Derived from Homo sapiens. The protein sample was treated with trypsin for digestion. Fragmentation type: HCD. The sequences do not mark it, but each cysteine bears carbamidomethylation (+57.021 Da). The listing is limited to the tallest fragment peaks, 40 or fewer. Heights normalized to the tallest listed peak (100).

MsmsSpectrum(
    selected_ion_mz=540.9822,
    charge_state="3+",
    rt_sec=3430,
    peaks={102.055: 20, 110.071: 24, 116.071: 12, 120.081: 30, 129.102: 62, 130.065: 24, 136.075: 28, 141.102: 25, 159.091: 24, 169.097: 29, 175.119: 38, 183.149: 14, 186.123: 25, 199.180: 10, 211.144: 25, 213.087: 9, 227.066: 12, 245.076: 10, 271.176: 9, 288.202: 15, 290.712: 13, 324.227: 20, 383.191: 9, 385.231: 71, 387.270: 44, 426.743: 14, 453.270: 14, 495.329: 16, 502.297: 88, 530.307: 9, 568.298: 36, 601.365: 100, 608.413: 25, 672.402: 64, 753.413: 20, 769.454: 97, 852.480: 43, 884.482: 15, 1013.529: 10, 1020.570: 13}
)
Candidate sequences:
- VGKPLIEDPAVDVIR: high, 99%
Mods: none | Elemental formula: C73H125N19O22 | Cleavages seen: 10 of 14 | Taxon: Homo sapiens | Neutral mass: 1619.925 Da | Residues the ladder does not order: V1-L5
Annotated peaks:
601.365 y5
769.454 y7
502.297 y4
385.231 y7^2
672.402 y6
129.102 a2
387.270 y3
852.480 b8
175.119 y1
568.298 int. PLIED
169.097 int. PA
141.102 int. PA-CO
608.413 b6
186.123 int. GK
211.144 int. PL
324.227 int. PLI
102.055 imm E
495.329 b5
884.482 y8
288.202 y2
453.270 int. PLIE
426.743 b8^2
183.149 int. PL-CO
1020.570 b10
227.066 int. ED-H2O
1013.529 y9
245.076 int. ED
213.087 int. DP
271.176 y2-NH3
383.191 int. DPAV